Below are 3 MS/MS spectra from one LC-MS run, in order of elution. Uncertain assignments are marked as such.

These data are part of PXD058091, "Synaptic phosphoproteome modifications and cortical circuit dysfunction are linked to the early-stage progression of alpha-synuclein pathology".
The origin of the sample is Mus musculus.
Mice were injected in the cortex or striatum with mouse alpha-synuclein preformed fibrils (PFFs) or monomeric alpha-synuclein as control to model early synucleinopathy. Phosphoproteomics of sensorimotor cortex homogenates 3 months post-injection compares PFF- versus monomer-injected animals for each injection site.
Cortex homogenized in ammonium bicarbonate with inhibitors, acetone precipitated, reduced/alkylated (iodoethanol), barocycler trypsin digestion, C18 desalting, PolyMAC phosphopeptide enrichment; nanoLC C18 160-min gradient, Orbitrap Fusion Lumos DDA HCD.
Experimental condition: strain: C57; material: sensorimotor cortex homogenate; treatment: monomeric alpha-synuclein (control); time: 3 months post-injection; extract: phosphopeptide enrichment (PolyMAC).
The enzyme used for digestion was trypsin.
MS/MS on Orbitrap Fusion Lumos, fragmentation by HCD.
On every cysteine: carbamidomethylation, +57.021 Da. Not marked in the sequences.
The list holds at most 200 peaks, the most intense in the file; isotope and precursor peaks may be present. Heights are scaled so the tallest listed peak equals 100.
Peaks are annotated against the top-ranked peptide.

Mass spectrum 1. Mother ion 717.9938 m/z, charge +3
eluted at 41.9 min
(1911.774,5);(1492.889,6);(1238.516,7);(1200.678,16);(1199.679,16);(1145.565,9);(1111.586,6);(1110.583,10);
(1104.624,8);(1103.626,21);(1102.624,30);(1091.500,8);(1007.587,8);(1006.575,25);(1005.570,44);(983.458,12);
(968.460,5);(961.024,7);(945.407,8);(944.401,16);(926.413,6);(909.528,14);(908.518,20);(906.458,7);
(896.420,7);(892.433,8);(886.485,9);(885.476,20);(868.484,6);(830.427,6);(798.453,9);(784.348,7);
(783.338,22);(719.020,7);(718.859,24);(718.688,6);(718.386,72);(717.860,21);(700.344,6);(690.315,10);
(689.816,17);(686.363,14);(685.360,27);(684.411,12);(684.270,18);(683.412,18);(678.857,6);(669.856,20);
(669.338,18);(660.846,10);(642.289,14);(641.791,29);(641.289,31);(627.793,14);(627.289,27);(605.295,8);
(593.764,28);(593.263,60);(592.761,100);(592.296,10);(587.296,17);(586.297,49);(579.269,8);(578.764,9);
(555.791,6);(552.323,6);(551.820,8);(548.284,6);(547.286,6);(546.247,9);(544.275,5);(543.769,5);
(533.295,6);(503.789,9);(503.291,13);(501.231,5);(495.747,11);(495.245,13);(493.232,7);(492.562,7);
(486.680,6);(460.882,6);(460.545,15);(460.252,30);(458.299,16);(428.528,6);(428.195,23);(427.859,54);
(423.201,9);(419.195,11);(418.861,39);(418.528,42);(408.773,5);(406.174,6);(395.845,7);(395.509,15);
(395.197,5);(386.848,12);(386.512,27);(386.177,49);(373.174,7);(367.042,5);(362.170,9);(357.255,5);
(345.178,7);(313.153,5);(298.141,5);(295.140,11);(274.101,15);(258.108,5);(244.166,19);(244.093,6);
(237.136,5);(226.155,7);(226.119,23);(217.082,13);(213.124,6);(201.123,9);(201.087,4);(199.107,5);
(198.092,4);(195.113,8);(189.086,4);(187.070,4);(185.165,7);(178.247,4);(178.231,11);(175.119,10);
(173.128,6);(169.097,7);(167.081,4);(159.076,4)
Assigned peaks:
  175.12 y1+
  460.25 y4+
  684.27 y6+
  783.34 y7+
  896.42 y8+
  983.46 y9+
  217.08 b2+
  274.10 b3+
  373.17 b4+
  501.23 b5+
  944.40 b9+
  586.30 y6-H3PO4+
  685.36 y7-H3PO4+
  798.45 y8-H3PO4+
  885.48 y9-H3PO4+
  1110.58 y11-H3PO4+
  555.79 y11-H3PO4++
  1238.52 b12-H2O+
  189.09 a2+
  345.18 a4+
  295.14 internal PQS-H2O
  313.15 internal PQS
  587.30 y6-H3PO4+ iso1
  686.36 y7-H3PO4+ iso1
  784.35 y7+ iso1
  886.49 y9-H3PO4+ iso1
  945.41 b9+ iso1
  1111.59 y11-H3PO4+ iso1
Potential peptides:
* SEGVQDAQEPQSLVGS(ph)PSTR	99%
Modified residues: phosphorylation on S16; From protein: Rho guanine nucleotide exchange factor 12 (Arhgef12, F8VQN6)

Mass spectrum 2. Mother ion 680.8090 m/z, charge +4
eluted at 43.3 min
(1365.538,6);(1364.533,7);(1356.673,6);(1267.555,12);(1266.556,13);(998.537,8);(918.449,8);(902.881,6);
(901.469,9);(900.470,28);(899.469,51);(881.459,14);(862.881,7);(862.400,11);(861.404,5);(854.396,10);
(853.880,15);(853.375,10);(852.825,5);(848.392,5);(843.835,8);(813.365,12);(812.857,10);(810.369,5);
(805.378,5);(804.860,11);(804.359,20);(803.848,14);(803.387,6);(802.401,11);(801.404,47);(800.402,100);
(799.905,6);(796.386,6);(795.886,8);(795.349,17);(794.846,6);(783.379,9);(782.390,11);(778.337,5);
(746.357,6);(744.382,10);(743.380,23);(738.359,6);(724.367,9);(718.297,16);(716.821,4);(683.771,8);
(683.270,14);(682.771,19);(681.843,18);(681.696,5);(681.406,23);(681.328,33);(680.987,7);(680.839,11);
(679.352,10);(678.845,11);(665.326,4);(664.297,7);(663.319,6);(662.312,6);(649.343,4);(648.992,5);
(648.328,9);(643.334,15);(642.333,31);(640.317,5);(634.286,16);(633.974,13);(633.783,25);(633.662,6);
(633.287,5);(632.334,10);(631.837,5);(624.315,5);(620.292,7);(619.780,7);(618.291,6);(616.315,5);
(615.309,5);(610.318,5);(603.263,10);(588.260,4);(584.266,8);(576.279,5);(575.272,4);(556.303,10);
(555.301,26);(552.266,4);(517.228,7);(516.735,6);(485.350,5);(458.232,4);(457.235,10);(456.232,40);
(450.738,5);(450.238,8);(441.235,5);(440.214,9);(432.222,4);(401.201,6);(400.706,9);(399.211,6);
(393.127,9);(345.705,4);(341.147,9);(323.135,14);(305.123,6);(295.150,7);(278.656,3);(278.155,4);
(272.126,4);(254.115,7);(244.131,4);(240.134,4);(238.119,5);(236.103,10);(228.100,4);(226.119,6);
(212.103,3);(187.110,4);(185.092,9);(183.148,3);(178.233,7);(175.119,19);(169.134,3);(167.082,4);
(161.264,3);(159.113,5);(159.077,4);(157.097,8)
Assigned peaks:
  175.12 y1+
  399.21 y3+
  456.23 y4+
  555.30 y5+
  278.16 y5++
  642.33 y6+
  743.38 y7+
  800.40 y8+
  400.71 y8++
  899.47 y9+
  450.24 y9++
  998.54 y10+
  1356.67 y14+
  678.85 y14++
  1364.53 b11+
  682.77 b11++
  295.15 y2-NH3+
  624.32 y6-H2O+
  782.39 y8-H2O+
  783.38 y8-NH3+
  881.46 y9-H2O+
  441.24 y9-H2O++
  393.13 b3-H3PO4+
  603.26 b5-H3PO4+
  718.30 b6-H3PO4+
  516.74 b9-H3PO4++
  1266.56 b11-H3PO4+
  633.78 b11-H3PO4++
  812.86 b15-H3PO4++
  157.10 internal VG
  159.08 internal GT
  159.11 internal SV-CO
  167.08 internal PS-H2O
  185.09 internal PS
  187.11 internal SV
  244.13 internal DK
  254.12 internal PSS-H2O
  272.13 internal PSS
  278.66 y5++ iso1
  450.74 y9++ iso1
  457.24 y4+ iso1
  556.30 y5+ iso1
  634.29 b11-H3PO4++ iso1
  643.33 y6+ iso1
  679.35 y14++ iso1
  683.27 b11++ iso1
  683.77 b11++ iso2
  744.38 y7+ iso1
  801.40 y8+ iso1
  802.40 y8+ iso2
  813.37 b15-H3PO4++ iso1
  900.47 y9+ iso1
  901.47 y9+ iso2
  1267.56 b11-H3PO4+ iso1
  1365.54 b11+ iso1
Potential peptides:
* S(ph)RS(ph)PLDKDAYAPSSSVVGTSVGSHR	99%
Modified residues: phosphorylation on S1 and phosphorylation on S3; From protein: RNA-binding protein 15 (Rbm15, Q0VBL3)

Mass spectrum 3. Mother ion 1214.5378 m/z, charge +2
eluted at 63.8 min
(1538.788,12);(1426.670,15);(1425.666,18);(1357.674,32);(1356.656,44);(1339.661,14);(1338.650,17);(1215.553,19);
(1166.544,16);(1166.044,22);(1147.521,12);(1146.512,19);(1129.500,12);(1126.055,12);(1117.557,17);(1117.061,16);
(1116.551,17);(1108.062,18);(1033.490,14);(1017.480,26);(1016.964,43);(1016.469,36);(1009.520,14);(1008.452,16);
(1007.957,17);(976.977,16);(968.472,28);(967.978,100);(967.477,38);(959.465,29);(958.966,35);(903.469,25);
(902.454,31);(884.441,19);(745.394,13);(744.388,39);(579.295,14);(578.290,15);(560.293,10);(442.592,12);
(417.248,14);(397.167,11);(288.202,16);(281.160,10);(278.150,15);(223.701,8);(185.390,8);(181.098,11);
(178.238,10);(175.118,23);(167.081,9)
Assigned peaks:
  175.12 y1+
  288.20 y2+
  417.25 y3+
  744.39 y6+
  902.45 y8+
  1146.51 y10+
  1356.66 y12+
  1016.47 y18++
  884.44 y8-H2O+
  1129.50 y10-NH3+
  1338.65 y12-H2O+
  1425.67 y13-H3PO4+
  1538.79 y14-H3PO4+
  967.48 y18-H3PO4++
  1007.96 y18-NH3++
  745.39 y6+ iso1
  1008.45 y18-NH3++ iso1
  1016.96 y18++ iso1
  1147.52 y10+ iso1
  1339.66 y12-H2O+ iso1
  1426.67 y13-H3PO4+ iso1
Potential peptides:
* S(ph)KTPPSNLS(ph)PIEDASPTEELR	55%
* SKT(ph)PPSNLS(ph)PIEDASPTEELR	40%
These differ only in where the modification sits.
From protein: Protein bassoon (Bsn, O88737)